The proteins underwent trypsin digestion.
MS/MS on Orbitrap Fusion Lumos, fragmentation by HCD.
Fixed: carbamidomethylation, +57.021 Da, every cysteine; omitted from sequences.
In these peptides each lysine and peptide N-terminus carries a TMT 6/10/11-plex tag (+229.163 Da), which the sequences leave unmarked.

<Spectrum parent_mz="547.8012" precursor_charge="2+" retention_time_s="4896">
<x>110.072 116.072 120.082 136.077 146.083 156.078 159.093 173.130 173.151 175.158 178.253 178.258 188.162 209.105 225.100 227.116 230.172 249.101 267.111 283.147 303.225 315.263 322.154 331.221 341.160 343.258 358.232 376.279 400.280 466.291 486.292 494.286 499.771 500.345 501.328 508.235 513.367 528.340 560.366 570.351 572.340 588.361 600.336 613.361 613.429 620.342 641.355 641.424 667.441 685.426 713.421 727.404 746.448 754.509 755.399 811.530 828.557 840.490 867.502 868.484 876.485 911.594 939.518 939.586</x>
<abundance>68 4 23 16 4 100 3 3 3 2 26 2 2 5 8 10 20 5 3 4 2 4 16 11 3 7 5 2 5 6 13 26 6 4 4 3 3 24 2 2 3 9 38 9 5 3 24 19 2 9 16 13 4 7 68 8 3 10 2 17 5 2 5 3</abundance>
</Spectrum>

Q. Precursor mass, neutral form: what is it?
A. (m/z − 1.00728) × 2 = 1093.588 Da.

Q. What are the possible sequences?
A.
* TYFNLAH, highly likely

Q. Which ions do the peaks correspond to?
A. y1 156.078 | Imm-H 110.072 | b4 755.399 | b2 494.286 | b3 641.355 | Imm-F 120.082 | cleaved tag 230.172 | b5 868.484 | Imm-Y 136.077 | a4 727.404 | b1 331.221 | a5 840.490 | y2 227.116 | a3 613.361 | a2 466.291 | y2-H2O 209.105 | b6 939.518 | a1 303.225